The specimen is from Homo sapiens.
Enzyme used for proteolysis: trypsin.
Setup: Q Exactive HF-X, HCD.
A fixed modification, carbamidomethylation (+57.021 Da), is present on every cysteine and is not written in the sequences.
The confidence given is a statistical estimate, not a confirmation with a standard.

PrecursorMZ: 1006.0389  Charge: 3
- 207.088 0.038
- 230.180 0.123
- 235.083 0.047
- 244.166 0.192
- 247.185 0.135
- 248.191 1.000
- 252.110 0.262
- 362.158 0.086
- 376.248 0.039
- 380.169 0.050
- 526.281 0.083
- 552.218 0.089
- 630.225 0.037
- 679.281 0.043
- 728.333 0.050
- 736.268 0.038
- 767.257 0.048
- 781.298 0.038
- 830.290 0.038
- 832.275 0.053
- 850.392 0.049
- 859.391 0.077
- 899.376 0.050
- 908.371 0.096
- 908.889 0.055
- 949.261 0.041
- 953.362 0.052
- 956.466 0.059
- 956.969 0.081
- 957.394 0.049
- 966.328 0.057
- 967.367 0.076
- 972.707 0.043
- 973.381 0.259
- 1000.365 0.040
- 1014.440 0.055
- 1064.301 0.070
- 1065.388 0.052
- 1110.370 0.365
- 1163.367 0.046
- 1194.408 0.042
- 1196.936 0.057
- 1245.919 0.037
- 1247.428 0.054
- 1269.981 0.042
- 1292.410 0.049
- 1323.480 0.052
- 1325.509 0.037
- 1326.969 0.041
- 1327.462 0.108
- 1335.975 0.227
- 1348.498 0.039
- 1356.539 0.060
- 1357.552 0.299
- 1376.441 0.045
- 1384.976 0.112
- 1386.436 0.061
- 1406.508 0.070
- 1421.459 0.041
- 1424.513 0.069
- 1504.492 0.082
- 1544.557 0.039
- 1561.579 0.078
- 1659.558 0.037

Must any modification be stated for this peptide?
Modified: yes (phosphorylation on S6 and a SILAC label on K26).

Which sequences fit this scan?
HNQGDS(+79.97)DDDVEETHPMDGNDSDYDPK(+4.03)
Probability: 99%
Other candidates: -

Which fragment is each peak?
248.19: y2
1357.55: y12
252.11: b2
973.38: precursor-H3PO4(3+)
1335.98: b24-H3PO4(2+)
230.18: y2-H2O
1384.98: b24(2+)
1327.46: b23(2+)
552.22: b5
362.16: b3-H2O
526.28: y4
1504.49: b13-H2O
1561.58: b14-H3PO4
1064.30: b9
1424.51: b13-H3PO4
1196.94: b22-H3PO4(2+)
966.33: b9-H3PO4
1014.44: y9
1323.48: b12-H3PO4
1065.39: b10-H3PO4
380.17: b3
728.33: y6
1292.41: b11
235.08: b2-NH3
1163.37: b10
1376.44: b24-NH3(2+)
679.28: y12(2+)
1269.98: y23-H3PO4(2+)
1421.46: b12
949.26: b8
1000.37: precursor-NH3(3+)
830.29: b14(2+)
736.27: b7-H3PO4
781.30: b14-H3PO4(2+)
1659.56: b14
1245.92: b22(2+)
630.23: PMDGND internal

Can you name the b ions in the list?
b2, b3, b5, b8, b9, b10, b11, b12, b14, b22, b23 and b24.

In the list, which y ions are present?
y2, y4, y6, y9 and y12.

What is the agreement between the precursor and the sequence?
Using the theoretical m/z of 1006.0381, one obtains an error of +0.8 ppm.

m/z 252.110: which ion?
The annotation at m/z 252.110 is b2, which stands for the first 2 residues (HN), charge 1+.